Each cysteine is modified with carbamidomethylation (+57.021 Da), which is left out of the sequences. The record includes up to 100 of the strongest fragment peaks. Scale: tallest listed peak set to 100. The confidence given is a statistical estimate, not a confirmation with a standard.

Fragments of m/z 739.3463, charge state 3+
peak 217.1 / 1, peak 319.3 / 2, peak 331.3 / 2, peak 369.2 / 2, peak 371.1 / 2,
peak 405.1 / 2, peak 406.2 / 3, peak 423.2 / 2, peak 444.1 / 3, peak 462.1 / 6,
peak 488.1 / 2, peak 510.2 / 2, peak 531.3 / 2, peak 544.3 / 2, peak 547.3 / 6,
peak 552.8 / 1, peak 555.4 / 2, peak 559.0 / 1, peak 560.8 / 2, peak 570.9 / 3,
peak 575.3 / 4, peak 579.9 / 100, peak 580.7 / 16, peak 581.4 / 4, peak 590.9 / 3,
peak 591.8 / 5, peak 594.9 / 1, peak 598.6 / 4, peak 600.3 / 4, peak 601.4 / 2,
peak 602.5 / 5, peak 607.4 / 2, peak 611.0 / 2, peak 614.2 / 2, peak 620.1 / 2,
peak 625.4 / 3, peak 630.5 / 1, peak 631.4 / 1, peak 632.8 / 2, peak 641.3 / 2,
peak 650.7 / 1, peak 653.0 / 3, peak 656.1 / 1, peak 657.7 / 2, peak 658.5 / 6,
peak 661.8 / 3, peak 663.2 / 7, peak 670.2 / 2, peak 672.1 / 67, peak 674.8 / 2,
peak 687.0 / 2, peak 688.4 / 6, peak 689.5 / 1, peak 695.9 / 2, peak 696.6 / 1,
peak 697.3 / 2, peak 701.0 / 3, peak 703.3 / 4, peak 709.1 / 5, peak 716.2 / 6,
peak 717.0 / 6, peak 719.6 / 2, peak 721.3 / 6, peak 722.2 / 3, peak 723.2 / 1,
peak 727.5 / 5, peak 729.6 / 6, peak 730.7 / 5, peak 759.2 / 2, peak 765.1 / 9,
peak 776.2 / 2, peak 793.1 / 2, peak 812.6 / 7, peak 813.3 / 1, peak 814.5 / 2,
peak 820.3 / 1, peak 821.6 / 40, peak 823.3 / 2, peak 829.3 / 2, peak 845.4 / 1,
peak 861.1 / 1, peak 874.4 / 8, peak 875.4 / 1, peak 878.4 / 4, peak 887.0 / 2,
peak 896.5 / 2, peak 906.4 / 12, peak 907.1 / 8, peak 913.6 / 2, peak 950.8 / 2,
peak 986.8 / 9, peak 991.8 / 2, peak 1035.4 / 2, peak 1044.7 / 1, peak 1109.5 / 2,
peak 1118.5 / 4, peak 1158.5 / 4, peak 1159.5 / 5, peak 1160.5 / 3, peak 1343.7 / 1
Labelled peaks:
371.1	y3
405.1	b3
444.1	b4-H2O
462.1	b4
531.3	y4
575.3	b5
579.9	y15-H2O 3+
672.1	y11 2+
688.4	b6
689.5	b6 isotope
729.6	y12 2+
759.2	b7
765.1	y13 2+
821.6	y14 2+
874.4	b8
875.4	b8 isotope
906.4	y16 2+
986.8	y17 2+
Best match: N(+0.98)ECGILADPKGPFRECHSK
Conf.: 0.98
Mods: deamidation on N1 | Chemical formula: C93H146N28O31S2 | Theoretical neutral mass: 2215.0150 Da | Mass error: +0.9 ppm | Bonds covered: 9 of 18 | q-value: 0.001 | Protein match: IgGFc-binding protein (FCGBP, Q9Y6R7)

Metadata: Sample organism: Homo sapiens. Recorded for this sample: method: Orbitrap Fusion Lumos, trypsin digest, CID. Enzyme: trypsin. Spectra were acquired by CID fragmentation. Fragment tolerance: 0.5 m/z.